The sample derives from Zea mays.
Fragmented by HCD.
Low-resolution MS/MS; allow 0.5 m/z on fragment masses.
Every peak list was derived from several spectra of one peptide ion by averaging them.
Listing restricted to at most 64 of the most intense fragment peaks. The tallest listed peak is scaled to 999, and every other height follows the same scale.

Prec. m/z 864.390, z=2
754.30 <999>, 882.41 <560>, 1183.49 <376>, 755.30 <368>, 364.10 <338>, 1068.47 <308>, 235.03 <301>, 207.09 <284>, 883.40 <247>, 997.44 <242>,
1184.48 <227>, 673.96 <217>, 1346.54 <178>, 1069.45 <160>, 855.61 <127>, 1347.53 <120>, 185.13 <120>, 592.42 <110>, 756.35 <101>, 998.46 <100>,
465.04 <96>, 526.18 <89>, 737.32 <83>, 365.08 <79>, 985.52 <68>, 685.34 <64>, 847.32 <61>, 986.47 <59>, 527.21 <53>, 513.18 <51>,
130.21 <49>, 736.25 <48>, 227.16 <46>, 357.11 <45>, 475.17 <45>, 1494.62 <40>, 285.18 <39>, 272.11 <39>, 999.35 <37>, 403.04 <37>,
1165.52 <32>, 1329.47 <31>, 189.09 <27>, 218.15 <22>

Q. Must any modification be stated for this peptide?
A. Negative.

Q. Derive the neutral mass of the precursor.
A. Multiplying (m/z − 1.00728) by 2 gives a neutral mass of 1726.765 Da.

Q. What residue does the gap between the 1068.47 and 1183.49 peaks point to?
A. The separation is 115.02, consistent with aspartate (D) at residue mass 115.03.

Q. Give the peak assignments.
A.
754.30: y6+
882.41: y7+
1183.49: y10+
755.30: y6+ isotope
364.10: b3-H2O+
1068.47: y9+
235.03: b2+
207.09: a2+
883.40: y7+ isotope
997.44: y8+
673.96: y11++
1346.54: y11+
1069.45: y9+ isotope
855.61: precursor-H2O++
592.42: y10++
998.46: y8+ isotope
526.18: y4+
737.32: y6-NH3+
736.25: y6-H2O+
1165.52: y10-H2O+
1329.47: y11-NH3+

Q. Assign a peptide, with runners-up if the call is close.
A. FSFYDADKPMYTSR
Estimated probability: 99%

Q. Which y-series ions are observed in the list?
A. y4, y6, y7, y8, y9, y10 and y11.

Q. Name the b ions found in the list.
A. b2.

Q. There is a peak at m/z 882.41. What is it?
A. That's y7+ at m/z 882.41, in other words the last 7 residues (KPMYTSR), charge 1+.

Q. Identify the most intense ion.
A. m/z 754.30 corresponds to y6+, i.e. the last 6 residues (PMYTSR), charge 1+.